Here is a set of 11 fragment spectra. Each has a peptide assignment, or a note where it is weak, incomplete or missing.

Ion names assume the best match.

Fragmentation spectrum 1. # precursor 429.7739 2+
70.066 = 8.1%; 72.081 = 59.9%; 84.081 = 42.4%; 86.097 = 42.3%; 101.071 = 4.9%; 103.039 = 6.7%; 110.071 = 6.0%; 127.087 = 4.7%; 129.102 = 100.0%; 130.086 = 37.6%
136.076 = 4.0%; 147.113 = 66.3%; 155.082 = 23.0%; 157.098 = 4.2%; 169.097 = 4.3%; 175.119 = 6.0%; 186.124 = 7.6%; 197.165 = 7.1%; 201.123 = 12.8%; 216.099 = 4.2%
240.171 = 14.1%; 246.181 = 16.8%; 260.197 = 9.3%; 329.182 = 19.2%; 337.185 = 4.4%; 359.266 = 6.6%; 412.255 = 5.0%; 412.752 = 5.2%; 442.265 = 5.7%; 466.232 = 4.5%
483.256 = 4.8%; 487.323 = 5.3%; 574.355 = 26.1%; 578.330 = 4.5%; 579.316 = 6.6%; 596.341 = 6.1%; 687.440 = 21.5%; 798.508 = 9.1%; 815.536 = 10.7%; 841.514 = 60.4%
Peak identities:
y1 147.11
y2 246.18
y3 359.27
y4 487.32
y5 574.36
y6 687.44
y1-H2O 129.10
y1-NH3 130.09
b4-NH3 483.26
b5-NH3 596.34
int. LS 201.12
int. SQ 216.10
int. LSQ 329.18
int. LSQL 442.27
V immonium 72.08
K-NH3 immonium 84.08
L/I immonium 86.10
Q immonium 101.07
Candidate: (carb)-KLSQLVK
How sure: 0.90
Calculated mass: 857.5335 Da
Share of listed intensity explained: 69%
Cleavages seen: 6 of 6
Precursor neutral mass: 857.533 Da

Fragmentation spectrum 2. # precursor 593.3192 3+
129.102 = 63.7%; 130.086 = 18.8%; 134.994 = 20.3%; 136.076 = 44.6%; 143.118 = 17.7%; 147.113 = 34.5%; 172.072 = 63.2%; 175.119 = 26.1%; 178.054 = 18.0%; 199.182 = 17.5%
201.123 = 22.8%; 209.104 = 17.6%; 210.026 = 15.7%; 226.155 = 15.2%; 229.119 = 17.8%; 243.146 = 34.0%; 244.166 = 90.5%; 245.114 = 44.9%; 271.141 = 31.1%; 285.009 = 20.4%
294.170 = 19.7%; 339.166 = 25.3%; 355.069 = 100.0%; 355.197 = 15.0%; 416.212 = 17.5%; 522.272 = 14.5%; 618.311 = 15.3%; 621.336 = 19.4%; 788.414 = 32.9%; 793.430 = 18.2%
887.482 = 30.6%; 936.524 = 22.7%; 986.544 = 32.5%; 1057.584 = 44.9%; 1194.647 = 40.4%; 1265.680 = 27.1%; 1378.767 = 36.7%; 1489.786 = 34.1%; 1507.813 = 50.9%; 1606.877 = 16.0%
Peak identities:
y1 147.11
y2 244.17
y7 788.41
y8 887.48
y9 986.54
y10 1057.58
y11 1194.65
y12 1265.68
y13 1378.77
y14 1507.81
y15 1606.88
b2 172.07
b3 271.14
y1-H2O 129.10
y1-NH3 130.09
y2-H2O 226.16
y3-H2O 355.20
y14-H2O 1489.79
a3 243.15
int. VE-CO 201.12
int. AH 209.10
int. VE 229.12
int. DATK 416.21
Candidate: (carb)-GAVELAHAVVDATKEPK
How sure: 0.80
Close rivals: something unlisted, 0.20
Precursor neutral mass: 1776.936 Da

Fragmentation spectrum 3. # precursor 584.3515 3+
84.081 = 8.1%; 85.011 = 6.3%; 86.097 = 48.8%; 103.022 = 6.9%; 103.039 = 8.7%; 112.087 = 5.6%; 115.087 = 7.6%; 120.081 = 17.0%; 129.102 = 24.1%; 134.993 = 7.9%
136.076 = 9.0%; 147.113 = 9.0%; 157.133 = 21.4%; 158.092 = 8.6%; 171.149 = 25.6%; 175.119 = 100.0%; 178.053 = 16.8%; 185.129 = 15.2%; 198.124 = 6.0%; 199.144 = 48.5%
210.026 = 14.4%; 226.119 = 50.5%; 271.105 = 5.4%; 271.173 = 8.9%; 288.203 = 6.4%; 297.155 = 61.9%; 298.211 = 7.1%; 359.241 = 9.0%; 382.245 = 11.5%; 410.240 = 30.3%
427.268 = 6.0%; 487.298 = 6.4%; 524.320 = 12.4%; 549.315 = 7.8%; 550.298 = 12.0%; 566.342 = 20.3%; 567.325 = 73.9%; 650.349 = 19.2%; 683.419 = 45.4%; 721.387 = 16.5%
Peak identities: none made
Candidate: unknown
Precursor neutral mass: 1750.033 Da

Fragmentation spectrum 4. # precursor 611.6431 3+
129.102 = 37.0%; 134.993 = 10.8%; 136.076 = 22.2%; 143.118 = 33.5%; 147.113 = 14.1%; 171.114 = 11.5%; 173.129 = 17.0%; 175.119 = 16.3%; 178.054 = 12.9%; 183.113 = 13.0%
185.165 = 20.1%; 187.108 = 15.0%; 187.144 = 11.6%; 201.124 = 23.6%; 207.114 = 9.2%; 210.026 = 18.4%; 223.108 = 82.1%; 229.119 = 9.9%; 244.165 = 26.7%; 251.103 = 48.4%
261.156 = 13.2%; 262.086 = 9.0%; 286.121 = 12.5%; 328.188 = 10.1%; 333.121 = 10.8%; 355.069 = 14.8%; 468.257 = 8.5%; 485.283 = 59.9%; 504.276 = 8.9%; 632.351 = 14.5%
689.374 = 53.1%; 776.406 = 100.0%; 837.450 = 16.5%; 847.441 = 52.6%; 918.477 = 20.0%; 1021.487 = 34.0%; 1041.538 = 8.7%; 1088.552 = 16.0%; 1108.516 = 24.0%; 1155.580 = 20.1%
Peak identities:
y1 147.11
y2 261.16
y4 504.28
y7 837.45
y9 1041.54
y10 1155.58
b2 251.10
y1-H2O 129.10
a2 223.11
int. VID 328.19
Y immonium 136.08
Candidate: SYVIDVNGFSFVKDNK selected as M+1
How sure: 0.70
Close rivals: SYVIDVN(deam)GFSFVKDNK, 0.15
Either deamidation, or the instrument picked a heavier isotope.
Precursor neutral mass: 1831.907 Da (M+1 peak)

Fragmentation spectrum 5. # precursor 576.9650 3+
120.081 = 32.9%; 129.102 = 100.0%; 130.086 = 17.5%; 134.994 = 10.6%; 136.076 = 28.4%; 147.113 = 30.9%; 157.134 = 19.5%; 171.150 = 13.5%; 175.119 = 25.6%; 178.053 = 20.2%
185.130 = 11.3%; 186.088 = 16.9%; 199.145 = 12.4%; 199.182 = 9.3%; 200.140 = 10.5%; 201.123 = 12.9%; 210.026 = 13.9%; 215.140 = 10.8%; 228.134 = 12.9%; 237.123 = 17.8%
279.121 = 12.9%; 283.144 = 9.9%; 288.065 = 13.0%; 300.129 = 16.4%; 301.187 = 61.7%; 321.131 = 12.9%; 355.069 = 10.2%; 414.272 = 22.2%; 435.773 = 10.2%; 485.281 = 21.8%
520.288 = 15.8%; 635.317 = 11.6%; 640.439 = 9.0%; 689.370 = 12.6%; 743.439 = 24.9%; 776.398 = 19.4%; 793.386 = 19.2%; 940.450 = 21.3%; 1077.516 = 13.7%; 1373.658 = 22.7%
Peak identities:
y1 147.11
y3 301.19
y7 793.39
y8 940.45
y9 1077.52
y12 1373.66
b2 228.13
y1-H2O 129.10
y1-NH3 130.09
a2 200.14
F immonium 120.08
Y immonium 136.08
Candidate: (carb)-ALKAPQHFYNSQPGK
How sure: 0.85
Close rivals: something unlisted, 0.15
Calculated mass: 1727.8744 Da
Share of listed intensity explained: 47%
Cleavages seen: 7 of 14
Precursor neutral mass: 1727.873 Da

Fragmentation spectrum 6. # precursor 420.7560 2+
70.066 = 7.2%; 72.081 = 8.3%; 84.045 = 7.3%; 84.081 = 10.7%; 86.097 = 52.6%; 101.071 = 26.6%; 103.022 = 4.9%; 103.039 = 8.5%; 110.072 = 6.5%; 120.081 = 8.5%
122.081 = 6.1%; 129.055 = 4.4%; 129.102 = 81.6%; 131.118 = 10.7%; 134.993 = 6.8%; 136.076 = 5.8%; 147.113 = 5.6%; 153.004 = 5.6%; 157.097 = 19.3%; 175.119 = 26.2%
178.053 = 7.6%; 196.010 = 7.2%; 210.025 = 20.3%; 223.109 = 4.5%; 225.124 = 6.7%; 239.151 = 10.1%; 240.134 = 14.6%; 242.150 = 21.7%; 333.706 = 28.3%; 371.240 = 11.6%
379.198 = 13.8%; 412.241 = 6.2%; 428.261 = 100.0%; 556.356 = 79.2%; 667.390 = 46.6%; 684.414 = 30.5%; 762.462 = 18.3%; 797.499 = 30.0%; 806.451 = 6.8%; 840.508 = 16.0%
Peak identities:
y1 175.12
y3 371.24
y4 428.26
y5 556.36
y6 684.41
b1 157.10
y6-NH3 667.39
a1 129.10
precursor-NH3^2+ 412.24
precursor 840.51
P immonium 70.07
V immonium 72.08
Q-NH3 immonium 84.05
K-NH3 immonium 84.08
L/I immonium 86.10
Q immonium 101.07
Candidate: (carb)-IQKGPVR
How sure: 0.90
Calculated mass: 839.4977 Da
Share of listed intensity explained: 67%
Cleavages seen: 5 of 6
Precursor neutral mass: 839.497 Da

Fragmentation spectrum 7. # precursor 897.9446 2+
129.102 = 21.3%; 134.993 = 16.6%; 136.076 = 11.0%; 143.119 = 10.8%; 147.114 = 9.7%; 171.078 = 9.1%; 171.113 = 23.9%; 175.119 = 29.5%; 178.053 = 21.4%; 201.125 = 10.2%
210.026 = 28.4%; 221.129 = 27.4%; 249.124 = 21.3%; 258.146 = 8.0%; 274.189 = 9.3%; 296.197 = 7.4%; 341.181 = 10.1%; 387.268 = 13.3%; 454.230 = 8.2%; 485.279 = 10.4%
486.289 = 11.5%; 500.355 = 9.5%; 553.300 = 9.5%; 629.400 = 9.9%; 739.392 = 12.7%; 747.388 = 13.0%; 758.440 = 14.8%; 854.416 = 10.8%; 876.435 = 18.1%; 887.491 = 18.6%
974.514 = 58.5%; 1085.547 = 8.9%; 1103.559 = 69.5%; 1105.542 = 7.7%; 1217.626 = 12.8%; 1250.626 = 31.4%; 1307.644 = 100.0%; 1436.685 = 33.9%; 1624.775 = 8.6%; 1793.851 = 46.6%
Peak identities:
y1 175.12
y2 274.19
y3 387.27
y4 500.36
y5 629.40
y6 758.44
y7 887.49
y8 974.51
y9 1103.56
y10 1250.63
y11 1307.64
y12 1436.69
y14 1624.78
b2 171.11
b3 258.15
y9-H2O 1085.55
b4-H2O 341.18
a2 143.12
Candidate: VASTEGFESEEEILVR
How sure: 0.99
Calculated mass: 1793.8683 Da
Share of listed intensity explained: 58%
Cleavages seen: 14 of 15
Precursor neutral mass: 1793.875 Da

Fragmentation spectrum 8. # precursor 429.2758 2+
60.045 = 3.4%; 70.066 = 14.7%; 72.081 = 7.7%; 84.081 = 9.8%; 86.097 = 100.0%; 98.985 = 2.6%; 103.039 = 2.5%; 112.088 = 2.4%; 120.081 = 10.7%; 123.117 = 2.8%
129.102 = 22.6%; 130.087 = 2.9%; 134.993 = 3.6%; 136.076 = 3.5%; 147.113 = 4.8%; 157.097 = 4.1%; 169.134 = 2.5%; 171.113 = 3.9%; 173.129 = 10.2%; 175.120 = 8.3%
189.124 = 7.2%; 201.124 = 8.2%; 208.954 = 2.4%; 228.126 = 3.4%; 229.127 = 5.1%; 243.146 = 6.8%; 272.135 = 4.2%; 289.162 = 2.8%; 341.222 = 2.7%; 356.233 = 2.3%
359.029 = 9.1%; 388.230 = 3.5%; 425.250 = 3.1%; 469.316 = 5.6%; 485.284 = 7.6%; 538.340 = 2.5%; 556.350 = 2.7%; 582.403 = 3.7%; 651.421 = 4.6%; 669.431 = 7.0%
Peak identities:
y2 189.12
b2 243.15
b3 356.23
b4 469.32
b5 582.40
b6 669.43
y2-H2O 171.11
b6-H2O 651.42
int. LS-CO 173.13
int. LS 201.12
int. NIL 341.22
S immonium 60.05
K-NH3 immonium 84.08
L/I immonium 86.10
Candidate: KNILLSIG
How sure: 0.80
Close rivals: something unlisted, 0.20
Precursor neutral mass: 856.537 Da

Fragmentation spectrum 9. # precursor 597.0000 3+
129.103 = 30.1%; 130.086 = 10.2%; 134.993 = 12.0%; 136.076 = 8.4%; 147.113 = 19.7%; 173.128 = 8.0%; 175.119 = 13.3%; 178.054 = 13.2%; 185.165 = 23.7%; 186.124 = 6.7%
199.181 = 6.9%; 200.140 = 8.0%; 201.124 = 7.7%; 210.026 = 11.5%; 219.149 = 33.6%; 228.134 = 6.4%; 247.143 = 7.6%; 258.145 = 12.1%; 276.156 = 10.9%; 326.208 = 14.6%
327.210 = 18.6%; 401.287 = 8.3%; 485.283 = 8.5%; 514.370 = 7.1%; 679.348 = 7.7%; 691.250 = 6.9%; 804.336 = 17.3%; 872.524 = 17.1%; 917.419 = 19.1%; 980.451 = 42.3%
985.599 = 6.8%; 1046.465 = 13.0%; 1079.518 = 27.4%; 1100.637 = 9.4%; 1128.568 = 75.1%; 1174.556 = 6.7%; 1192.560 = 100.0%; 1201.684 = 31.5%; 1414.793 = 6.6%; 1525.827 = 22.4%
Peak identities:
y1 175.12
y3 401.29
y4 514.37
y7 872.52
y8 985.60
y9 1100.64
y10 1201.68
y12 1414.79
b2 247.14
y13-NH3 1525.83
a2 219.15
Candidate: FVQNVTDIDDKIILR
How sure: 0.99
Calculated mass: 1787.9781 Da
Share of listed intensity explained: 23%
Cleavages seen: 9 of 14
Precursor neutral mass: 1787.978 Da

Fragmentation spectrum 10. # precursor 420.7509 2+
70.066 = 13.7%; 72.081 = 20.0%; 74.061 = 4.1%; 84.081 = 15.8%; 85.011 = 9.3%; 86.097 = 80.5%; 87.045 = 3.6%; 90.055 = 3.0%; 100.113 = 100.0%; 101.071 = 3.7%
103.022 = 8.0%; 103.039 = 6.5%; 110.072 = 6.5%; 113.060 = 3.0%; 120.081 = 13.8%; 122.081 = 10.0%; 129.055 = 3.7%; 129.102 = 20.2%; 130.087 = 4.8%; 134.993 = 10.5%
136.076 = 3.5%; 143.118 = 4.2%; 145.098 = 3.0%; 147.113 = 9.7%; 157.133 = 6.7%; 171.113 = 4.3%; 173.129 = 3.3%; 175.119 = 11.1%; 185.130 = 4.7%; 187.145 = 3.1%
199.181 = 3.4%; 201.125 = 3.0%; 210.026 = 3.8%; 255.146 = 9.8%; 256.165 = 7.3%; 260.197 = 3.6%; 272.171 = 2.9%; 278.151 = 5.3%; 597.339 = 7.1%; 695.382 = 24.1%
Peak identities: none made
Candidate: no confident match
Precursor neutral mass: 839.487 Da

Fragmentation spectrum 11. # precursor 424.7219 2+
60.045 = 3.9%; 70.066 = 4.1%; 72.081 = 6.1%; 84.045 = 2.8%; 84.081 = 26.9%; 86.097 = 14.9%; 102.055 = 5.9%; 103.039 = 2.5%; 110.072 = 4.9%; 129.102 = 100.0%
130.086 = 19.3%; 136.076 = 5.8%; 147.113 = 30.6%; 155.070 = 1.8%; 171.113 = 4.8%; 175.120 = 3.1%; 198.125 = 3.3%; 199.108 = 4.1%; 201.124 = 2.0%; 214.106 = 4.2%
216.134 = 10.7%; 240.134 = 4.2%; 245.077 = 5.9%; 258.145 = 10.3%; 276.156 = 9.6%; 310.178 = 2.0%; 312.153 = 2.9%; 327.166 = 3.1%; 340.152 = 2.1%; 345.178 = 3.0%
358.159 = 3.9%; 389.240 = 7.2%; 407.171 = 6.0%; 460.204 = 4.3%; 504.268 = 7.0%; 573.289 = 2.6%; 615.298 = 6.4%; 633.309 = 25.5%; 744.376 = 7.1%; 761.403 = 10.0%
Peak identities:
y1 147.11
y2 276.16
y3 389.24
y4 504.27
y5 633.31
y6 761.40
b2 216.13
b3 345.18
b4 460.20
b5 573.29
y1-H2O 129.10
y1-NH3 130.09
y2-H2O 258.15
y5-H2O 615.30
y6-NH3 744.38
b2-H2O 198.13
b2-NH3 199.11
b3-H2O 327.17
a1 60.05
int. ED 245.08
int. EDI-H2O 340.15
int. EDI 358.16
E-H2O immonium 84.05
K-NH3 immonium 84.08
L/I immonium 86.10
E immonium 102.06
Candidate: SKEDIEK
How sure: 0.50
Close rivals: SKEDLEK, 0.50
Leucine and isoleucine cannot be told apart here.
Precursor neutral mass: 847.429 Da

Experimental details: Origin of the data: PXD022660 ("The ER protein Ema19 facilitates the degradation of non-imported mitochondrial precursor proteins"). The study covers Chlamydomonas reinhardtii and Saccharomyces cerevisiae. The study asks how the ER membrane protein Ema19 affects the fate of mitochondrial precursor proteins that fail to be imported in yeast. The peptides result from digestion with trypsin. Instrument for these spectra: Q Exactive HF. Processing: isotope clusters collapsed and converted to charge 1; other peaks left as measured.